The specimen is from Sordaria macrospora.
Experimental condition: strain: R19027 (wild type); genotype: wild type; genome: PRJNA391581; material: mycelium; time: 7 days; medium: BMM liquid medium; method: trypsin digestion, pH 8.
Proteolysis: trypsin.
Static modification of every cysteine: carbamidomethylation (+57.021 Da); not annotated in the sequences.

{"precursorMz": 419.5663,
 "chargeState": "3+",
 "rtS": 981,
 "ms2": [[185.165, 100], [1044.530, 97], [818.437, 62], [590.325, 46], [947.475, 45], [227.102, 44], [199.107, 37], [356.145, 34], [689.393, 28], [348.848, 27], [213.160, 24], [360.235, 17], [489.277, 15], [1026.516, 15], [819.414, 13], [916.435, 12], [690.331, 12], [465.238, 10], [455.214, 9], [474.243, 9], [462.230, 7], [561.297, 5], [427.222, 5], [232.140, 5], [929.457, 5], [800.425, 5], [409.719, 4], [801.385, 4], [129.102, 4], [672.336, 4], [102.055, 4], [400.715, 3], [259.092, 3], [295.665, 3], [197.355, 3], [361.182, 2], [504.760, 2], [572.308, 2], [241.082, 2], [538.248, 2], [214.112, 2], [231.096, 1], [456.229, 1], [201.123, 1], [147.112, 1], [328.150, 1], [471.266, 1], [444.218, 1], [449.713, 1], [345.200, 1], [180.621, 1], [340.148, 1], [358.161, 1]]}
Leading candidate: VLPEEVTEGRK - confident
Elemental formula: C54H93N15O19 | Precursor error: -0.1 ppm | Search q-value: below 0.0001 | Source protein: Importin N-terminal domain-containing protein (SMACR_00993, A0A8S8ZHG6) | Organism: Sordaria macrospora | Precursor neutral mass: 1255.677 Da | Order taken from the database: V1-L2, G9-R10
Marked peaks: {"y1": 147.112, "y3": 360.235, "y3^2": 180.621, "y4": 489.277, "y5": 590.325, "y5^2": 295.665, "y6": 689.393, "y6^2": 345.200, "y7": 818.437, "y7^2": 409.719, "y8": 947.475, "y8^2": 474.243, "y9": 1044.530, "y9^3": 348.848, "b2": 213.160, "y1-H2O": 129.102, "y4-H2O": 471.266, "y7-H2O": 800.425, "y7-H2O^2": 400.715, "y8-H2O^2": 465.238, "y9-H2O": 1026.516, "a2": 185.165, "internal-PE-CO": 199.107, "internal-VT": 201.123, "internal-PE": 227.102, "internal-TE": 231.096, "internal-EE-H2O": 241.082, "internal-EE": 259.092, "internal-EEV-H2O": 340.148, "internal-PEE": 356.145, "internal-EEV": 358.161, "internal-TEGR": 444.218, "internal-PEEV": 455.214, "immonium E": 102.055}